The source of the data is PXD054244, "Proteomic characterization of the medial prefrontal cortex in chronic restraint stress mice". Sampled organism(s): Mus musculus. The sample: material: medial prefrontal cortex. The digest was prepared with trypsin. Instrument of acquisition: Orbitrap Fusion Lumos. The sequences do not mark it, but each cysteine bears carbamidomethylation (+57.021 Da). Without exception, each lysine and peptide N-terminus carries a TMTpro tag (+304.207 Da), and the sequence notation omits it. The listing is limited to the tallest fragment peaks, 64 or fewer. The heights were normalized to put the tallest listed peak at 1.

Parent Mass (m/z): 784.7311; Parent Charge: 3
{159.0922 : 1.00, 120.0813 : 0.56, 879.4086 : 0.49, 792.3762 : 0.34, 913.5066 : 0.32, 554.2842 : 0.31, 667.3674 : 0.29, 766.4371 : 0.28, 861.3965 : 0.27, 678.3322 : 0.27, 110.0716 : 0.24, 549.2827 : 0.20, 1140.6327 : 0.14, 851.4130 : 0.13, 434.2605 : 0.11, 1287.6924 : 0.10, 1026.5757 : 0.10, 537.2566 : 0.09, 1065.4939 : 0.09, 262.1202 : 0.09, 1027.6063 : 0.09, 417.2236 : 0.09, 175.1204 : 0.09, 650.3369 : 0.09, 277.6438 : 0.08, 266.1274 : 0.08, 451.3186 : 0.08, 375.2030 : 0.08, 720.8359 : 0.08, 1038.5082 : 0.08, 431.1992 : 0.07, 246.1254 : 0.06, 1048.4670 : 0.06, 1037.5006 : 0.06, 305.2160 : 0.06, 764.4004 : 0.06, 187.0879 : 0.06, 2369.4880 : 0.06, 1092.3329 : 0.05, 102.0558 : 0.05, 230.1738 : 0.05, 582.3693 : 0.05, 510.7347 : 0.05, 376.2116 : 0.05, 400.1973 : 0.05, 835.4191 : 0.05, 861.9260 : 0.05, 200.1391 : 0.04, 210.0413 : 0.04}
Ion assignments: 175.1204 [y1 +R], 417.2236 [y3 +QN], 554.2842 [y4 +H], 277.6438 [y4++], 667.3674 [y5 +I], 766.4371 [y6 +V], 913.5066 [y7 +F], 1140.6327 [y9 +NL], 434.2605 [b1 +E], 549.2827 [b2 +D], 678.3322 [b3 +E], 792.3762 [b4 +N], 879.4086 [b5 +S], 1065.4939 [b6 +W], 400.1973 [y3-NH3], 537.2566 [y4-NH3], 861.3965 [b5-H2O], 1048.4670 [b6-NH3], 650.3369 [a3], 851.4130 [a5], 1037.5006 [a6], 262.1202 [internal FN], 266.1274 [internal HQ], 375.2030 [internal FNL], 102.0558 [E immonium], 110.0716 [H immonium], 120.0813 [F immonium], 159.0922 [W immonium], 305.2160 [intact tag], 1038.5082 [a6 13C]
Sequences that fit:
1) EDENSWFNLFVIHQNR: near certain, 99%
PTMs: only the fixed ones
Formula: C100[13C]7H155N27[15N]2O31
Precursor error: +4.1 ppm
Bonds covered: 13 of 15
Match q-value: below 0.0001
Taxon: Mus musculus
Observed mass: 2351.171 Da